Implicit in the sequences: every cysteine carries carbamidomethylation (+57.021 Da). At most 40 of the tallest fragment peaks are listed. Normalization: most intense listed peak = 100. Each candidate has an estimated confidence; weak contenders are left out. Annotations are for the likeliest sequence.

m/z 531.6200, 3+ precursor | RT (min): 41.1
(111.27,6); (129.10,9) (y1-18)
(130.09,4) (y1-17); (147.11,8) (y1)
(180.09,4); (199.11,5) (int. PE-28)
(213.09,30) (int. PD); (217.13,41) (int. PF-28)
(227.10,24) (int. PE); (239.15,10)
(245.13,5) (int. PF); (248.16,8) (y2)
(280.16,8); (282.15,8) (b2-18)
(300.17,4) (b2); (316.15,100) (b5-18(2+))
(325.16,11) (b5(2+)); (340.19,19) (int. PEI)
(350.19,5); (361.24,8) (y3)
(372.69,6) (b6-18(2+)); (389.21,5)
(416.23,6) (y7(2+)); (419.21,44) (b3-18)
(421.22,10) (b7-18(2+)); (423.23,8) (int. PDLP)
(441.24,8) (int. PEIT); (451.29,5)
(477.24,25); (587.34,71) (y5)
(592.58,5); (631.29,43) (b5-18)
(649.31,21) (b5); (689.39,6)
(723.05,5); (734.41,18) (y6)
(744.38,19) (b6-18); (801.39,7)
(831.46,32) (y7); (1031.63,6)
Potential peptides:
1. [Acetyl]-TRHPDLPFPEITK, very high
Calculated monoisotopic mass: 1591.8358 Da | Precursor mass error: +1.5 ppm | Explained intensity: 85% | Backbone bonds with an ion: 8 of 12 | Protein: SWI/SNF-related matrix-associated actin-dependent regulator of chromatin subfamily E member 1-related (HMG20B, Q9P0W2) | Location: 90-102 | Species: Homo sapiens

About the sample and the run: The sample derives from Homo sapiens. Cleaved with trypsin. Dissociation method: HCD.